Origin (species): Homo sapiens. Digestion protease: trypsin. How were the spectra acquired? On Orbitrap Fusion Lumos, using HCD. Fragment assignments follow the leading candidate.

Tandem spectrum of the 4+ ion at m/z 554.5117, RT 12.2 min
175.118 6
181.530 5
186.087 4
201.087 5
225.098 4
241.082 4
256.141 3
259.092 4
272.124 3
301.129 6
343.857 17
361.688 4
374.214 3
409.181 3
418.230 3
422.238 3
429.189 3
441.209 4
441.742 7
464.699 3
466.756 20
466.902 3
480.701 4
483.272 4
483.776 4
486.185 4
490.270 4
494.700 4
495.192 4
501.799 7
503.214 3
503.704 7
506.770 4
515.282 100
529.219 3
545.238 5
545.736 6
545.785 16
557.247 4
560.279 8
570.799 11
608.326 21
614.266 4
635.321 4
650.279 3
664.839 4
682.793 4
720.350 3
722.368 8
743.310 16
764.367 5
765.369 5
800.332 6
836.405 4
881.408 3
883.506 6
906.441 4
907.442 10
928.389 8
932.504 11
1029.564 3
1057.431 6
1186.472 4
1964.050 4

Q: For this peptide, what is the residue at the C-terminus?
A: Arginine, symbol R.

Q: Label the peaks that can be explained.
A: 515.282 y10^2, 608.326 y6, 466.756 y9^2, 343.857 y10^3, 743.310 b6, 570.799 y11-H2O^2, 932.504 y9, 928.389 b8, 722.368 y7, 1057.431 b9, 800.332 b7, 175.118 y1, 301.129 b2, 259.092 EE internal, 361.688 y7^2, 241.082 EE-H2O internal, 557.247 b4, 614.266 b5, 506.770 y10-NH3^2, 1186.472 b10, 635.321 y12-H2O^2, 186.087 QG internal, 529.219 b9^2, 418.230 y8^2, 374.214 y4, 429.189 b3, 422.238 PPLN internal, 1029.564 y10, 256.141 y5^2, 464.699 b8^2

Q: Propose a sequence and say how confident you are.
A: YHQQGEGQEEPPLNPHGAAR
Confidence: high, 99%
Runners-up: nothing close

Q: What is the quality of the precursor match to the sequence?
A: The expected m/z is 554.5123, making the error -1.1 ppm.

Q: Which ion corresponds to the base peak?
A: Peak m/z 515.282 -> y10^2: the last 10 residues (PPLNPHGAAR), charge 2+.